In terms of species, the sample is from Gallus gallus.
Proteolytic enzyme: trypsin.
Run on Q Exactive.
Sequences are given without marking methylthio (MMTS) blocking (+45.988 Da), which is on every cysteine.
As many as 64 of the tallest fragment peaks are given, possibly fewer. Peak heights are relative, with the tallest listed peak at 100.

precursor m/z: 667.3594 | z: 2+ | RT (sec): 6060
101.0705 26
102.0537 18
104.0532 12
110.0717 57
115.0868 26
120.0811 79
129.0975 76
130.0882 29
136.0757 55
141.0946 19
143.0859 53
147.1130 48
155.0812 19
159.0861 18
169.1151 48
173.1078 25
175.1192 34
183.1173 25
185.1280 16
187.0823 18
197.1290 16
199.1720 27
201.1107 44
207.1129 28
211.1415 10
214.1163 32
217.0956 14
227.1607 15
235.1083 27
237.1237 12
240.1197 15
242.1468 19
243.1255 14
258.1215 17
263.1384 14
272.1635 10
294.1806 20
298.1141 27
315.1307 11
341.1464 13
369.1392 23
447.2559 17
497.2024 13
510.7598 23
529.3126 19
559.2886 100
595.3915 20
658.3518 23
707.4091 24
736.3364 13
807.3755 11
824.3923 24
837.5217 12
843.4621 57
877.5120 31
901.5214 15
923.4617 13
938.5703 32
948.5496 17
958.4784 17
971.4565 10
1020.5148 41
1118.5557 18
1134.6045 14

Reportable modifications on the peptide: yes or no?
Negative.

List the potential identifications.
{"QADAAGLFLSNVK": "99%"}

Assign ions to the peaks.
101.0705 = a(1) | 120.0811 = Imm-F | 130.0882 = y(1)-NH3 | 147.1130 = y(1) | 315.1307 = b(3) | 369.1392 = b(4)-NH3 | 447.2559 = y(4) | 497.2024 = b(6)-NH3 | 658.3518 = precursor-H2O^2 | 707.4091 = y(6) | 877.5120 = y(8) | 948.5496 = y(9) | 1134.6045 = y(11)